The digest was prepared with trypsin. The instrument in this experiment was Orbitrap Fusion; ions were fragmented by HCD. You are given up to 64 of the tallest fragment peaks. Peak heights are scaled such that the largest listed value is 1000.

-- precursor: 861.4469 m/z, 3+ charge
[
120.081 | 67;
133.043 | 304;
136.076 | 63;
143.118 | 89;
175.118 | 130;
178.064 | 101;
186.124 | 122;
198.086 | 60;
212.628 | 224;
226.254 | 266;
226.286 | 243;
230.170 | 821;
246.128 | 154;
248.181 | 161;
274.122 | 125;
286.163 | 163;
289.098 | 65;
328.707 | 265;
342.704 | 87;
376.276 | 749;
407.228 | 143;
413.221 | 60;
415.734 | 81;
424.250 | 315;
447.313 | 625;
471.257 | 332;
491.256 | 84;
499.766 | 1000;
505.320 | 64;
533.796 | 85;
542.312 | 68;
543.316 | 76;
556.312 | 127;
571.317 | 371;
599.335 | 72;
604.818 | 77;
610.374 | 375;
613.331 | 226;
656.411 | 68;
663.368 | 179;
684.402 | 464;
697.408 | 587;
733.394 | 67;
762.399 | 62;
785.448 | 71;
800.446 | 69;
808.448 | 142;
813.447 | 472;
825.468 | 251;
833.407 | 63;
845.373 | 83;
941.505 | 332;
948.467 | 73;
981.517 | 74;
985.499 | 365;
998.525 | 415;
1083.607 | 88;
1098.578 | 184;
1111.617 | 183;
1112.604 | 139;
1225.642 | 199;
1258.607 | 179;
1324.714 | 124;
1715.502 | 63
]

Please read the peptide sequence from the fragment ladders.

Charge 3+ and m/z 861.4469 put the neutral mass of the precursor at 2581.319 Da.

y ions in order from the C-terminus, measured from water plus a proton (19.018):
y1 376.276: +357.258 = K(+229.16)
y2 447.313: +71.037 = A
y3 610.374: +163.061 = Y
y4 697.408: +87.034 = S
y5 825.468: +128.060 = Q
y6 985.499: +160.031 = C(+57.02)
y7 1098.578: +113.079 = L/I
y8 1258.607: +160.029 = C(+57.02)
Step from the final y ion to the whole peptide (MH+): 1323.72 = a gap, not read here

b ions: N-terminus first, starting mass one proton (1.007):
b1 424.250: +423.243 = H(+57.02) with the terminal +229.16
b2 571.317: +147.067 = F
b3 684.402: +113.085 = L/I
b4 813.447: +129.045 = E
b5 941.505: +128.058 = Q
b6 998.525: +57.020 = G
b7 1111.617: +113.092 = L/I
b8 1225.642: +114.025 = N
b9 1324.714: +99.072 = V

The match is [+229.1629]-H[+57.0215]FIEQGINVC[+57.0215]LC[+57.0215]QSYAK[+229.1629] (calculated mass 2581.319 Da). These steps cannot tell L from I.

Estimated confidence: 0.90
Ions assigned: imm. F = 120.081; imm. C(cam) = 133.043; imm. Y = 136.076; b1(2+) = 212.628; cleaved tag = 230.170; internal C[+57.0215]L-CO = 246.128; internal C[+57.0215]L = 274.122; b2(2+) = 286.163; internal C[+57.0215]Q = 289.098; b3(2+) = 342.704; y1 = 376.276; b4(2+) = 407.228; b1 = 424.250; y2 = 447.313; b5(2+) = 471.257; b6-NH3(2+) = 491.256; b6(2+) = 499.766; a2 = 543.316; b7(2+) = 556.312; b2 = 571.317; b8-NH3(2+) = 604.818; y3 = 610.374; b8(2+) = 613.331; a3 = 656.411; b3 = 684.402; y4 = 697.408; a4 = 785.448; y5-NH3 = 808.448; b4 = 813.447; y5 = 825.468; b5 = 941.505; y6 = 985.499; b6 = 998.525; a7 = 1083.607; y7 = 1098.578; b7 = 1111.617; b8 = 1225.642; y8 = 1258.607; b9 = 1324.714